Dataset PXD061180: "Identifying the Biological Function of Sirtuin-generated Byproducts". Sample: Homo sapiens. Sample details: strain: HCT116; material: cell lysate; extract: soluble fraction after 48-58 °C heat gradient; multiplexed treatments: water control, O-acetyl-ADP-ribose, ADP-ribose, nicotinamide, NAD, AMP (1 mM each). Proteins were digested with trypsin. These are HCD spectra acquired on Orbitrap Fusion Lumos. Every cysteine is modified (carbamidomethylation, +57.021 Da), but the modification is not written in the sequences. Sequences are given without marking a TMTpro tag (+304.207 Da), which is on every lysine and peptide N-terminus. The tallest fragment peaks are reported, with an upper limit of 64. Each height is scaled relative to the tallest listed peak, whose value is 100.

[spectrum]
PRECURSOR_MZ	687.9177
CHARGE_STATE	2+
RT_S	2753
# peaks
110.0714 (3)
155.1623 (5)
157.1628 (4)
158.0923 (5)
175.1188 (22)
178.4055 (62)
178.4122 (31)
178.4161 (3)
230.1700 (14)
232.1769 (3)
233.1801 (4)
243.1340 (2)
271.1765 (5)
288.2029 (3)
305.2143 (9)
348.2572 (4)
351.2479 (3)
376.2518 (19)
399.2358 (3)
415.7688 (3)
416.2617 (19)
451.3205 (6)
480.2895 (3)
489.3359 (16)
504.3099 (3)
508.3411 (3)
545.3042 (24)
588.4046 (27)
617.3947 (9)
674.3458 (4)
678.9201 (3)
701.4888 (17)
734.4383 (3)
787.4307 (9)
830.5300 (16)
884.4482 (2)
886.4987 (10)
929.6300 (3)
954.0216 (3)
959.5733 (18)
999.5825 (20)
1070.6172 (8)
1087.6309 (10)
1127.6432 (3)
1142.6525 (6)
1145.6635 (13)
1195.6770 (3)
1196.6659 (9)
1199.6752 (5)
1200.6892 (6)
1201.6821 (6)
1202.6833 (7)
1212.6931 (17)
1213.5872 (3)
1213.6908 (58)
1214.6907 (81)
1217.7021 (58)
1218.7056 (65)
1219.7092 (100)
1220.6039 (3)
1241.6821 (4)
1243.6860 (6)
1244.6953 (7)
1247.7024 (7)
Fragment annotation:
- y1, 175.1188
- y2, 288.2029
- y3, 416.2617
- y4, 545.3042
- y5, 674.3458
- y6, 787.4307
- b3, 588.4046
- b4, 701.4888
- b5, 830.5300
- b6, 959.5733
- b7, 1087.6309
- y1-17, 158.0923
- y2-17, 271.1765
- y3-17, 399.2358
- whole tag, 305.2143
Interpretation: LLGLEEQLR [secure, 99%]
Formula: C55[13C]7H108N14[15N]2O18 | Explained intensity: 21% | Cleavages seen: 6 of 8 | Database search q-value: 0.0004 | Species: Homo sapiens